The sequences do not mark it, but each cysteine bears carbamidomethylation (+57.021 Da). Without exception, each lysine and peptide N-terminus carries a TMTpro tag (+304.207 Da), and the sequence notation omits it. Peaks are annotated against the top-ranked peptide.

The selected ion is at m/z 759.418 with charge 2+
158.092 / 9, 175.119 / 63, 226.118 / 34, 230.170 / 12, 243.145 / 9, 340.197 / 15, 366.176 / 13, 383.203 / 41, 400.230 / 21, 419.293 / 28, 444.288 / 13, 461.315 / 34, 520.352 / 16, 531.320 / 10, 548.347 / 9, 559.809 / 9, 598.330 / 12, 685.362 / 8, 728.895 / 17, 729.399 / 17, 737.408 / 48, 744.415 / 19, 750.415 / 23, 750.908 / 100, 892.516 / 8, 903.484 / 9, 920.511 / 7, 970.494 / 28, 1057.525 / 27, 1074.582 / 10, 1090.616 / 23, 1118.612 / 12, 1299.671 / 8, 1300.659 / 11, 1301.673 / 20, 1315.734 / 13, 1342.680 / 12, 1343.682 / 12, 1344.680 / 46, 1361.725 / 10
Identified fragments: 175.12 (y1) | 400.23 (y3) | 598.33 (y5) | 685.36 (y6) | 970.49 (y9) | 1057.53 (y10) | 461.32 (b1) | 548.35 (b2) | 920.51 (b6) | 1118.61 (b8) | 559.81 (b8^2) | 158.09 (y1-17) | 383.20 (y3-17) | 531.32 (b2-17) | 903.48 (b6-17) | 520.35 (a2) | 892.52 (a6) | 1090.62 (a8) | 750.42 (precursor-18^2) | 750.91 (precursor-17^2) | 226.12 (internal-PQ)
Sequences that fit:
1) RSPTSSPTPQR (prob. 99%)
Mods: only the fixed ones
Chemical formula: C57[13C]7H109N19[15N]2O21
Explained intensity: 60%
Cleavages seen: 6 of 10
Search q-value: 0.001
Source protein: Dynamin-1 (Dnm1, P21575)

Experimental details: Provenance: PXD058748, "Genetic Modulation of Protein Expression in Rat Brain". Sample species: Rattus norvegicus. Sample conditions: material: whole brain. Protease for the digest: trypsin. For these measurements the instrument was Orbitrap Fusion and fragmentation was done by HCD.